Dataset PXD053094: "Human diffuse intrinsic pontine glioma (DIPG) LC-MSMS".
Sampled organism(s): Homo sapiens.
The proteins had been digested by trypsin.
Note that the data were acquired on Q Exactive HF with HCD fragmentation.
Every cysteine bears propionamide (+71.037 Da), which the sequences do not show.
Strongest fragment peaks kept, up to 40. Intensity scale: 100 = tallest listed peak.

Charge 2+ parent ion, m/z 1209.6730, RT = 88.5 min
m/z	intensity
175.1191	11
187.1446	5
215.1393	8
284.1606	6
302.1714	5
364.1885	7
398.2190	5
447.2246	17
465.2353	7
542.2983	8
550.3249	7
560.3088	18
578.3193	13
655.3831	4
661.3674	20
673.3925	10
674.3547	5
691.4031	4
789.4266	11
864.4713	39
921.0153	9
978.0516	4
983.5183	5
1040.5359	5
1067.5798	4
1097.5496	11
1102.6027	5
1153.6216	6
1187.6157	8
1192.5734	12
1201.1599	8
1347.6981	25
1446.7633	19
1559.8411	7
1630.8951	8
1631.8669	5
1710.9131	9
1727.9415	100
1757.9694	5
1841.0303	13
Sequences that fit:
  TLSYLLPAIVHINHQPFLERG [99%]
Modifications: none; Molecular formula: C113H176N30O29; Calculated mass: 2417.3219 Da; Cleavages seen: 10 of 20; Source protein: Probable ATP-dependent RNA helicase DDX5 (DDX5, P17844); Residues: 145-165; Taxon: Homo sapiens; Precursor neutral mass: 2417.331 Da; Stretches of unproven order: T1-L2, H11-I12, N13-G21
Peak identities: [(1727.9415, "y15"), (864.4713, "y15++"), (1347.6981, "y11"), (1446.7633, "y12"), (560.3088, "b5-H2O"), (447.2246, "b4-H2O"), (1841.0303, "y16"), (578.3193, "b5"), (1097.5496, "y9"), (673.3925, "b6-H2O"), (1710.9131, "y15-NH3"), (921.0153, "y16++"), (1201.1599, "prec-NH3++"), (215.1393, "b2"), (1630.8951, "y14"), (465.2353, "b4"), (1559.8411, "y13"), (364.1885, "int(LSY)"), (550.3249, "a5"), (284.1606, "b3-H2O"), (302.1714, "b3"), (674.3547, "y11++"), (187.1446, "a2"), (1102.6027, "y19++"), (691.4031, "b6")]